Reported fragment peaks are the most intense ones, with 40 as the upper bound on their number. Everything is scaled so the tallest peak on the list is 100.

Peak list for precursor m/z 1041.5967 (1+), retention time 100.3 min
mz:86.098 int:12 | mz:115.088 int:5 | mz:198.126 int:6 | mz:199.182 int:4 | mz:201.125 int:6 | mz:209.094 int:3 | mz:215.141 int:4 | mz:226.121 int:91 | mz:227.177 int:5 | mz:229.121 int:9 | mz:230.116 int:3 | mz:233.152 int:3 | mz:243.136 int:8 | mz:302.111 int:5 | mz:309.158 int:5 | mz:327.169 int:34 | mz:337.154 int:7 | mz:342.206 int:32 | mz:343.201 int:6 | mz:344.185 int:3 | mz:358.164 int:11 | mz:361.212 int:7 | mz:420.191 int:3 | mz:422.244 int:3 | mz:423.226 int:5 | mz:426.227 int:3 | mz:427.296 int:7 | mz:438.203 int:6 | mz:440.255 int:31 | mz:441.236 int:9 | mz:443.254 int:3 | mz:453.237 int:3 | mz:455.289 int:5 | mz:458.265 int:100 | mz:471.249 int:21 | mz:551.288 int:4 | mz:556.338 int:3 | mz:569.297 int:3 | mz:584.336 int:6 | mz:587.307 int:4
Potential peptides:
1. ILDIEPQTL: confident
Mods: none
Chemical formula: C47H80N10O16
Calculated monoisotopic mass: 1040.5754 Da
Bond coverage: 6 of 8
Organism: Homo sapiens
Stretches of unproven order: T8-L9
Peak annotations: 458.265: y4+, 226.121: int. PQ, 327.169: int. PQT, 342.206: b3+, 440.255: y4-H2O+, 471.249: int. LDIE, 86.098: Imm-L/I, 358.164: int. DIE, 229.121: int. LD, 441.236: y4-NH3+, 243.136: int. IE, 427.296: a4+, 361.212: y3+, 584.336: b5+, 343.201: y3-H2O+, 198.126: int. PQ-CO, 201.125: int. LD-CO, 455.289: b4+, 227.177: b2+, 309.158: int. PQT-H2O, 215.141: y2-H2O+, 587.307: y5+, 199.182: a2+, 233.152: y2+, 230.116: int. QT, 556.338: a5+, 569.297: y5-H2O+

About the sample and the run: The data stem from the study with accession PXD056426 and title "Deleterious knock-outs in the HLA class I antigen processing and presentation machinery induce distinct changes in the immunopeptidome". The sample originates from Homo sapiens. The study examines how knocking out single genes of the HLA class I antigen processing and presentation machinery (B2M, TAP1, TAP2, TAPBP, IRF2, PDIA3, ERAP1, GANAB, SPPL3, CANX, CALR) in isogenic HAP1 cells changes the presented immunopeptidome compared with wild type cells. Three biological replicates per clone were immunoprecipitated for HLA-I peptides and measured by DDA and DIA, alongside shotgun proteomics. Sample details: strain: HAP1; material: cultured cells; extract: HLA class I immunopeptides (W6/32 immunoprecipitation). The peptides were not produced by a protease digestion step. Fragmentation: HCD; instrument: Q Exactive HF.